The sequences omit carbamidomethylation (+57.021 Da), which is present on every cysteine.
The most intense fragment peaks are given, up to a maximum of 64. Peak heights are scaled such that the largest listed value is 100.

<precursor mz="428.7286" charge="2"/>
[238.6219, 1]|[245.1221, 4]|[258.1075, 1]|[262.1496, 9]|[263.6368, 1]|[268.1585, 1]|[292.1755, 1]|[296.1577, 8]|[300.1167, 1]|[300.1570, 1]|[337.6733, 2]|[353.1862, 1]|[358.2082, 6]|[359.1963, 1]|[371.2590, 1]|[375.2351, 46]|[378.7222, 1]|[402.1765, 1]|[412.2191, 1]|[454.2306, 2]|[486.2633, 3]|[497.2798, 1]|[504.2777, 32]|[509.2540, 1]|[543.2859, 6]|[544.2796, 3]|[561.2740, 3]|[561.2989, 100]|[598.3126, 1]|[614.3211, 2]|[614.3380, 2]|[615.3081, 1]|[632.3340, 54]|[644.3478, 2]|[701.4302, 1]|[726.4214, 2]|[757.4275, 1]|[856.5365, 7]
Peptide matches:
- TPPGESLR, probability 90%
Modifications: none
Explained intensity: 64%
Species: Caulobacter vibrioides
Order taken from the database: T1-P3, S6-R8
What each peak is: 375.2351 -> y3, 504.2777 -> y4, 561.2989 -> y5, 296.1577 -> b3, 353.1862 -> b4, 358.2082 -> y3-17, 486.2633 -> y4-18, 543.2859 -> y5-18

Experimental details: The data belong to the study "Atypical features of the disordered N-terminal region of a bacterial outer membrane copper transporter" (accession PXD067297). This one is from Caulobacter vibrioides NA1000. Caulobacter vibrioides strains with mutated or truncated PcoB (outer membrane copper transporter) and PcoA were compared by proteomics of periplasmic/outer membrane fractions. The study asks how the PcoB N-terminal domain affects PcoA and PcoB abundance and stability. Protein digestion was performed with trypsin. MS instrument: timsTOF Pro.